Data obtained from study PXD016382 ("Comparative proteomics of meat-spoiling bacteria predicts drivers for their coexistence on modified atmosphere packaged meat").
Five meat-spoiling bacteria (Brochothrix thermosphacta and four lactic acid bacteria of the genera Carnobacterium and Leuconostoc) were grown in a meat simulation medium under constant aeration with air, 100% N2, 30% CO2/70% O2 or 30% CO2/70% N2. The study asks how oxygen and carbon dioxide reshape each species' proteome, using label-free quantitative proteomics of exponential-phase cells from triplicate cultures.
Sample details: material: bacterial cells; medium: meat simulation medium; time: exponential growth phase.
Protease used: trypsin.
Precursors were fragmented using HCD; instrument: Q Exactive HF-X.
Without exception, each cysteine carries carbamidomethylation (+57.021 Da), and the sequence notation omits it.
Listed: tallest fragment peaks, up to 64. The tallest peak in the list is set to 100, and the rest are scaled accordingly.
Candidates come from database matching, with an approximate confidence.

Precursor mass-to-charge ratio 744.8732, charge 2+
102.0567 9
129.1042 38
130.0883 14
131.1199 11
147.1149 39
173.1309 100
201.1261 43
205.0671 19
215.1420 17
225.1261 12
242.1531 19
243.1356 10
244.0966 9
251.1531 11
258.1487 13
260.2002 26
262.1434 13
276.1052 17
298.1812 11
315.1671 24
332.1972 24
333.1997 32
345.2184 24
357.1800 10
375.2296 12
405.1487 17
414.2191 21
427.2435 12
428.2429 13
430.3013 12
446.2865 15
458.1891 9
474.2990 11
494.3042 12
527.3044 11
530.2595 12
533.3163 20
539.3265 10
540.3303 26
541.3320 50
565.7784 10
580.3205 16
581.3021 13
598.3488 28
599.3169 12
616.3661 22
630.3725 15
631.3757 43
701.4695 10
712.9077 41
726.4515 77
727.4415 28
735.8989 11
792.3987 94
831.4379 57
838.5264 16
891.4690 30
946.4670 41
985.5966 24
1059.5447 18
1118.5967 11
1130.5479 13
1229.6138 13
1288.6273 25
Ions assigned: 147.1149 = y1 +K | 262.1434 = y2 +D | 375.2296 = y3 +I | 474.2990 = y4 +V | 831.4379 = y7 +PME | 946.4670 = y8 +D | 1059.5447 = y9 +I | 1288.6273 = y12 +GN(+0.98)G | 201.1261 = b2 +SL | 258.1487 = b3 +G | 129.1042 = y1-H2O | 130.0883 = y1-NH3 | 173.1309 = a2 | 102.0567 = immonium E
Best match: SLGN(+0.98)GIDPMEVIDK
Estimated probability: 0.98
Modifications: deamidation on N4
Chemical formula: C63H105N15O24S
Calculated mass: 1487.7178 Da
Mass error: +9.5 ppm
Intensity explained: 29%
Backbone bonds with an ion: 9 of 13
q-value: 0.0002
Order taken from the database: S1-L2, N4-G5, P8-E10